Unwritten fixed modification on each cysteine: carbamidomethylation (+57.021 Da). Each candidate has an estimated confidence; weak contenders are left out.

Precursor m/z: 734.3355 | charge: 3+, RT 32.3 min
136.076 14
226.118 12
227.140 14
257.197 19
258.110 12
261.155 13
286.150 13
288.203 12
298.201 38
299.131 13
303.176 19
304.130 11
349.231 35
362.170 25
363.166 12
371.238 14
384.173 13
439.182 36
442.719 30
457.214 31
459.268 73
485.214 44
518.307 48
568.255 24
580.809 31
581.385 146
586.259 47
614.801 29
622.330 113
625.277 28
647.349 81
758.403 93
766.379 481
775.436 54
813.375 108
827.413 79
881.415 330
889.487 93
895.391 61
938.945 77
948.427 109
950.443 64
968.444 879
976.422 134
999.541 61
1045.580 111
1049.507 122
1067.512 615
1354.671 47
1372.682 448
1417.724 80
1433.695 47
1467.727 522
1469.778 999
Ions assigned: y2 +QR = 303.18; y4 +GV = 459.27; y5 +Y = 622.33; y7 +GS = 766.38; y8 +D = 881.42; y9 +S = 968.44; y10 +V = 1067.51; y2-NH3 = 286.15; y10-H2O = 1049.51; b7-H2O = 625.28; int. M[Oxidation]GV = 304.13; int. PGGSW = 485.21; int. PGGSWT = 586.26; immonium Y = 136.08
Sequence: GTPGGSWTSM[Oxidation]GVVSDGSYGVQR
Chance of being right: 0.90
Next best: n/a
Modifications: oxidation on M10 | Elemental formula: C92H141N27O34S | Theoretical neutral mass: 2199.9855 Da | Matched intensity: 42% | Cleavages seen: 7 of 21 | Precursor neutral mass: 2199.985 Da | Order not fixed by the main ion series: G1-V12, G16-S17, G19-V20, Q21-R22

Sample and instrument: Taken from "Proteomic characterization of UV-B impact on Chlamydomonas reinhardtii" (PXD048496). The sample originates from Chlamydomonas reinhardtii. The sample: material: cells, membrane-enriched pellet; treatment: control (UV-B blocked); time: 16 h; medium: High Salt Medium. For digestion, trypsin was used. Spectra from Q Exactive HF.